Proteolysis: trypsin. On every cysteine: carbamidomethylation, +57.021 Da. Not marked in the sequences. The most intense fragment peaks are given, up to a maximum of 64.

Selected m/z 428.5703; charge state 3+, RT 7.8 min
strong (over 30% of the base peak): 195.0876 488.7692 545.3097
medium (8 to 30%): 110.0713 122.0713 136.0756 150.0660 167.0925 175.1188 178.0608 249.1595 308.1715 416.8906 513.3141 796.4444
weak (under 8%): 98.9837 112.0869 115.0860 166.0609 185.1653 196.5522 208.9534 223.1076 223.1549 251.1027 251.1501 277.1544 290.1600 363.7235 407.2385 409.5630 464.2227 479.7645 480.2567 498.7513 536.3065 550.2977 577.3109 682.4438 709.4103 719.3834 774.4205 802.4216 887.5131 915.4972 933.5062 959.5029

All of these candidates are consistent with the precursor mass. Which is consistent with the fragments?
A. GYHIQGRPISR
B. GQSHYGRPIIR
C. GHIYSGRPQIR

Answer: C

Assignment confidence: 99%
Fragment matches:
110.07: imm(H)
112.09: imm(R-17)
136.08: imm(Y)
167.09: a2
175.12: y1
195.09: b2
223.11: internal-YS-28
223.15: internal-HI-28
249.16: internal-IY-28
251.10: internal-YS
251.15: internal-HI
277.15: internal-IY
290.16: b3-18
308.17: b3
363.72: y6^2+
407.24: y7^2+
409.56: y10^3+
464.22: internal-YSGR
479.76: y8-18^2+
480.26: y8-17^2+
488.77: y8^2+
498.75: b9^2+
513.31: y4
536.31: y9-18^2+
545.31: y9^2+
709.41: y6-17
796.44: y7-17
959.50: y8-17